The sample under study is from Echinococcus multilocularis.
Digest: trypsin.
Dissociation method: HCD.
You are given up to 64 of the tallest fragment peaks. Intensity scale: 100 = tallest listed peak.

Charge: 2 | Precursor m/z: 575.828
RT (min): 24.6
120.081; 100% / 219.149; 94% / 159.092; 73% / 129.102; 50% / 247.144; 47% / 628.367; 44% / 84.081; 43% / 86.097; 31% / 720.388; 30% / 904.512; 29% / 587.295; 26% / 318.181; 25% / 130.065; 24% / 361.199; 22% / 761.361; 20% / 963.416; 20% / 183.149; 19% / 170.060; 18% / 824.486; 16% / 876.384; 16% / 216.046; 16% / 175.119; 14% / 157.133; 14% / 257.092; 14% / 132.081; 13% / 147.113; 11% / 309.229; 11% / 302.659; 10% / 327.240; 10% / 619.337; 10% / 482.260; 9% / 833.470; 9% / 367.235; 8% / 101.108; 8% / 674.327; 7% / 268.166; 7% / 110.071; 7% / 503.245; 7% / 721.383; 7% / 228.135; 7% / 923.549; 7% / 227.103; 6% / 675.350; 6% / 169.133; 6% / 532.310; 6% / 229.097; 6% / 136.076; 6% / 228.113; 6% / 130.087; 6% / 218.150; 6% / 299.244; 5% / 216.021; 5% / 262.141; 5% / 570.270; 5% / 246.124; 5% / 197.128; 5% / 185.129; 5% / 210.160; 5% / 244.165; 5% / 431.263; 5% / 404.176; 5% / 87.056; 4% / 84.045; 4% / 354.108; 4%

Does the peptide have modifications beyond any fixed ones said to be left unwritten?
Nope.

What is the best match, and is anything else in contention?
  FVAITSTNVAK, firm

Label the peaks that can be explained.
immonium K-NH3 84.081 | immonium L/I 86.097 | immonium N 87.056 | immonium K 101.108 | immonium F 120.081 | y1-H2O 129.102 | y1-NH3 130.087 | y1 147.113 | y2 218.150 | a2 219.149 | b2 247.144 | b3 318.181 | internal TSTN 404.176 | b4 431.263 | b5 532.310 | b6 619.337 | b7 720.388 | y8 833.470 | y9 904.512
Probable co-eluting peptide: WSDSSPEWR (2+), giving y1 175.119 | y2 361.199 | y4 587.295 | y5 674.327 | y6 761.361 | y7 876.384 | y8 963.416